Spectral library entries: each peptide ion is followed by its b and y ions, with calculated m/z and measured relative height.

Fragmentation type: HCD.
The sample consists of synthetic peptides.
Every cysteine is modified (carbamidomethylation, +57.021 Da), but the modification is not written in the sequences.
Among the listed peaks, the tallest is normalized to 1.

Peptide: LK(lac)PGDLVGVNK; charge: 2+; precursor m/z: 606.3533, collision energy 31
[147.113] 0.076 "y1"; [261.156] 0.061 "y2"; [314.207] 0.382 "b2";
[360.224] 0.011 "y3"; [401.227] 0.005 "y8++"; [411.260] 0.002 "b3";
[417.246] 0.192 "y4"; [449.753] 0.185 "y9++"; [516.314] 0.042 "y5";
[533.301] 0.002 "b10++"; [549.811] 0.037 "y10++"; [629.398] 0.038 "y6";
[696.393] 0.004 "b6"; [744.425] 0.014 "y7"; [801.446] 0.068 "y8";
[898.499] 1.000 "y9"; [951.551] 0.002 "b9"

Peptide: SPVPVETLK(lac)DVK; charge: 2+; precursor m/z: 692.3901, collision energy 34
[147.113] 0.068 "y1"; [185.092] 0.505 "b2"; [246.181] 0.115 "y2";
[284.160] 0.185 "b3"; [361.208] 0.044 "y3"; [381.213] 0.018 "b4";
[550.814] 0.207 "y9++"; [561.324] 0.134 "y4"; [600.348] 0.011 "y10++";
[609.324] 0.012 "b6"; [674.408] 0.057 "y5"; [775.456] 0.151 "y6";
[904.499] 0.302 "y7"; [1003.567] 0.164 "y8"; [1100.620] 1.000 "y9";
[1138.599] 0.010 "b10"; [1199.688] 0.060 "y10"

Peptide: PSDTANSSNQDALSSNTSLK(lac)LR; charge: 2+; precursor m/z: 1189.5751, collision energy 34
[175.119] 0.278 "y1"; [288.203] 0.086 "y2"; [300.119] 0.291 "b3";
[488.319] 0.122 "y3"; [586.247] 0.126 "b6"; [789.483] 0.173 "y6";
[903.526] 0.175 "y7"; [990.558] 0.328 "y8"; [1077.590] 1.000 "y9";
[1190.674] 0.158 "y10"; [1261.711] 0.539 "y11"; [1376.738] 0.206 "y12";
[1504.797] 0.225 "y13"; [1618.839] 0.245 "y14"; [1705.871] 0.222 "y15";
[1792.904] 0.205 "y16"

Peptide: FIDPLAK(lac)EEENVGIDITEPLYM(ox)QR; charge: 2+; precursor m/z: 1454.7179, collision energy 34
[175.119] 0.332 "y1"; [303.178] 0.216 "y2"; [376.187] 0.421 "b3";
[450.213] 0.236 "y3"; [473.239] 0.202 "b4"; [726.360] 0.249 "y5";
[726.364] 0.249 "y12++"; [823.413] 1.000 "y6"; [857.477] 0.342 "b7";
[952.456] 0.174 "y7"; [1053.503] 0.297 "y8"; [1166.587] 0.376 "y9";
[1218.602] 0.924 "y20++"; [1281.614] 0.270 "y10"

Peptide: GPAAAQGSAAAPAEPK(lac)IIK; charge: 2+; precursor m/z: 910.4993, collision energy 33
[147.113] 0.084 "y1"; [155.081] 0.143 "b2"; [226.119] 0.423 "b3";
[260.197] 0.082 "y2"; [297.156] 0.318 "b4"; [368.193] 0.248 "b5";
[373.281] 0.070 "y3"; [496.251] 0.065 "b6"; [553.273] 0.027 "b7";
[573.397] 0.040 "y4"; [640.305] 0.032 "b8"; [670.450] 1.000 "y5";
[711.342] 0.058 "b9"; [782.379] 0.055 "b10"; [799.492] 0.072 "y6";
[853.416] 0.096 "b11"; [870.529] 0.032 "y7"; [967.582] 0.823 "y8";
[1038.619] 0.331 "y9"; [1109.656] 0.259 "y10"; [1150.549] 0.044 "b14";
[1180.694] 0.142 "y11"; [1267.726] 0.118 "y12"; [1324.747] 0.338 "y13";
[1452.806] 0.064 "y14"; [1523.843] 0.095 "y15"

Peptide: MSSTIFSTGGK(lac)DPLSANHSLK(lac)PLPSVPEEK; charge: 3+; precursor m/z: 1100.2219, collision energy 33
[147.113] 0.065 "y1"; [219.080] 0.177 "b2"; [276.155] 0.214 "y2";
[306.112] 0.020 "b3"; [407.159] 0.040 "b4"; [502.251] 1.000 "y4";
[520.244] 0.037 "b5"; [601.319] 0.056 "y5"; [785.404] 0.386 "y7";
[995.541] 0.271 "y9"; [1008.044] 0.067 "y18++"; [1195.657] 0.061 "y10";
[1308.741] 0.046 "y11"; [1395.773] 0.067 "y12"; [1532.832] 0.038 "y13"

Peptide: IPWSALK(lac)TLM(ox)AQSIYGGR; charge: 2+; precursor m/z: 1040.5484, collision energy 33
[175.119] 0.457 "y1"; [211.144] 0.689 "b2"; [232.140] 0.129 "y2";
[289.162] 0.599 "y3"; [397.223] 0.207 "b3"; [452.225] 0.581 "y4";
[484.255] 0.229 "b4"; [555.293] 0.918 "b5"; [565.309] 0.167 "y5";
[652.341] 0.521 "y6"; [668.377] 0.208 "b6"; [780.400] 0.365 "y7";
[851.437] 0.876 "y8"; [935.480] 0.369 "y16++"; [969.540] 0.222 "b8";
[998.472] 0.281 "y9"; [1111.556] 0.557 "y10"; [1212.604] 1.000 "y11";
[1412.720] 0.777 "y12"; [1525.804] 0.517 "y13"; [1683.873] 0.482 "y15"

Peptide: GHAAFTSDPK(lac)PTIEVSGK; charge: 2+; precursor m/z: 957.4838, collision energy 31
[147.113] 0.156 "y1"; [195.088] 1.000 "b2"; [204.134] 0.204 "y2";
[266.125] 0.703 "b3"; [291.166] 0.233 "y3"; [337.162] 0.506 "b4";
[390.235] 0.175 "y4"; [484.230] 0.222 "b5"; [519.277] 0.196 "y5";
[542.757] 0.005 "b10++"; [585.278] 0.143 "b6"; [591.283] 0.016 "b11++";
[632.361] 0.070 "y6"; [641.807] 0.007 "b12++"; [672.310] 0.073 "b7";
[733.409] 0.009 "y7"; [787.337] 0.433 "b8"; [830.462] 0.511 "y8";
[860.444] 0.262 "y16++"; [1030.578] 0.017 "y9"; [1084.506] 0.137 "b10";
[1127.631] 0.643 "y10"; [1242.658] 0.056 "y11"; [1282.606] 0.020 "b12";
[1329.690] 0.088 "y12"; [1395.690] 0.017 "b13"; [1430.737] 0.245 "y13";
[1524.733] 0.052 "b14"; [1577.806] 0.048 "y14"; [1623.801] 0.025 "b15";
[1648.843] 0.048 "y15"; [1710.833] 0.043 "b16"; [1719.880] 0.071 "y16"

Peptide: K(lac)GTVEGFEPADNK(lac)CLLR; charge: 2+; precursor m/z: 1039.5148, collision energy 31
[175.119] 0.569 "y1"; [258.145] 0.470 "b2"; [288.203] 0.197 "y2";
[359.193] 1.000 "b3"; [458.261] 0.090 "b4"; [579.800] 0.113 "y9++";
[587.304] 0.188 "b5"; [644.325] 0.195 "b6"; [659.302] 0.039 "b12++";
[791.393] 0.198 "b7"; [810.888] 0.017 "y13++"; [895.917] 0.079 "b15++";
[920.436] 0.046 "b8"; [1061.541] 0.303 "y8"; [1158.594] 0.025 "y9";
[1203.553] 0.124 "b11"; [1317.596] 0.052 "b12"; [1434.705] 0.091 "y11";
[1491.726] 0.233 "y12"; [1620.769] 0.026 "y13"; [1677.742] 0.049 "b14"

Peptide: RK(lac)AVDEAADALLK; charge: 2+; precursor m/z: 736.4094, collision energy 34
[147.113] 0.888 "y1"; [260.197] 0.597 "y2"; [373.281] 0.129 "y3";
[386.203] 0.083 "b6++"; [421.722] 0.501 "b7++"; [444.318] 0.326 "y4";
[457.241] 0.294 "b8++"; [514.754] 0.944 "b9++"; [527.330] 0.104 "b4";
[550.273] 0.176 "b10++"; [559.345] 0.059 "y5"; [642.357] 0.406 "b5";
[701.419] 0.054 "y7"; [771.400] 0.283 "b6"; [830.462] 0.094 "y8";
[842.437] 0.224 "b7"; [913.474] 0.141 "b8"; [1028.501] 1.000 "b9";
[1099.538] 0.996 "b10"; [1212.622] 0.779 "b11"; [1325.706] 0.348 "b12"

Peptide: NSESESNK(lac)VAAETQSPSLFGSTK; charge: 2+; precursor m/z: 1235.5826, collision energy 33
[147.113] 0.092 "y1"; [202.082] 0.172 "b2"; [248.160] 0.061 "y2";
[331.125] 0.113 "b3"; [335.193] 0.054 "y3"; [392.214] 0.377 "y4";
[418.157] 0.089 "b4"; [539.282] 0.409 "y5"; [547.199] 0.059 "b5";
[595.270] 0.020 "b11++"; [634.231] 0.062 "b6"; [652.366] 0.127 "y6";
[739.398] 0.071 "y7"; [748.274] 0.076 "b7"; [836.451] 1.000 "y8";
[923.483] 0.595 "y9"; [948.391] 0.291 "b8"; [1047.459] 0.061 "b9";
[1051.542] 0.114 "y10"; [1118.496] 0.031 "b10"; [1152.589] 0.425 "y11";
[1281.632] 0.293 "y12"; [1352.669] 0.425 "y13"; [1423.706] 0.787 "y14";
[1522.775] 0.315 "y15"; [1722.891] 0.071 "y16"; [1836.934] 0.038 "y17";
[1923.966] 0.024 "y18"

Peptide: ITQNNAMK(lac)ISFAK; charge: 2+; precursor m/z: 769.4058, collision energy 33
[147.113] 0.309 "y1"; [215.139] 0.173 "b2"; [218.150] 0.333 "y2";
[365.218] 0.302 "y3"; [383.229] 0.050 "y6++"; [452.250] 1.000 "y4";
[565.334] 0.615 "y5"; [765.451] 0.576 "y6"; [896.491] 0.734 "y7";
[967.528] 0.559 "y8"; [1081.571] 0.443 "y9"; [1195.614] 0.797 "y10";
[1323.673] 0.202 "y11"; [1424.720] 0.090 "y12"

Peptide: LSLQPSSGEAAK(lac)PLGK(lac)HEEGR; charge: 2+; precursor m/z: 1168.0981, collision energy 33
[175.119] 0.054 "y1"; [201.123] 0.132 "b2"; [232.140] 0.066 "y2";
[314.207] 0.030 "b3"; [361.183] 0.057 "y3"; [442.266] 0.040 "b4";
[490.226] 0.048 "y4"; [539.319] 0.045 "b5"; [627.284] 0.162 "y5";
[811.910] 0.018 "y14++"; [827.401] 0.040 "y6"; [884.422] 0.166 "y7";
[947.469] 0.185 "y17++"; [997.506] 0.021 "y8"; [1041.521] 0.031 "b11";
[1094.559] 1.000 "y9"; [1294.675] 0.213 "y10"; [1365.712] 0.147 "y11";
[1436.749] 0.167 "y12"; [1565.792] 0.041 "y13"; [1622.813] 0.097 "y14";
[1709.845] 0.047 "y15"; [1796.877] 0.052 "y16"; [1893.930] 0.331 "y17"